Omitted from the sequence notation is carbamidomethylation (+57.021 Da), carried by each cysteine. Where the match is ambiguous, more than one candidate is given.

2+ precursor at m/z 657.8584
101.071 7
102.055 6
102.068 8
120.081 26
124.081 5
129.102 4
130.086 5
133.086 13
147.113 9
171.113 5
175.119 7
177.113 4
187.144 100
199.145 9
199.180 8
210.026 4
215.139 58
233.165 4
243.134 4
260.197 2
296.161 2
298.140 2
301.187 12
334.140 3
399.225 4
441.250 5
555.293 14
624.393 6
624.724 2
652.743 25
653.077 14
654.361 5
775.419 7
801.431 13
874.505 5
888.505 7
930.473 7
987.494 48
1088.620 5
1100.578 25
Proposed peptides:
#1 TLIGEFVNFFK (prob. 0.99)
Monoisotopic mass: 1313.7020 Da | Precursor mass error: +0.2 ppm | Share of listed intensity explained: 67% | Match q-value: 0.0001 | Protein match: Slr0871 protein (slr0871, P73767) | Position in protein: 31-41 | Taxon: Synechocystis sp. | Precursor neutral mass: 1313.702 Da | Order not fixed by the main ion series: T1-L2
Fragment assignments: 102.055 is imm. E; 120.081 is imm. F; 129.102 is y(1)-H2O; 130.086 is y(1)-NH3; 147.113 is y(1); 171.113 is int(IG); 187.144 is a(2); 215.139 is b(2); 334.140 is int(GEF); 441.250 is y(3); 555.293 is y(4); 654.361 is y(5); 801.431 is y(6); 930.473 is y(7); 987.494 is y(8); 1100.578 is y(9)

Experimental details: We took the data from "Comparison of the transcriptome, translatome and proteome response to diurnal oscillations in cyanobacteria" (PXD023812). Biological source: Synechocystis sp. PCC 6803 substr. GT-I. Bead-beating lysis in 8 M urea/TEAB, DTT/CAA reduction-alkylation, Lys-C then trypsin digestion, C18 Sep-Pak cleanup; nanoLC on 50 cm C18 column, 90 min gradient, Q Exactive HF data-dependent Top 8 acquisition. Recorded for this sample: strain: PCC 6803 substrain GT-I; material: cells; medium: BG-11; setting: turbidostat photobioreactor, artificial day-night light regime, 7% CO2. Enzyme: trypsin. Instrument used: Q Exactive HF. Fragmentation used: HCD.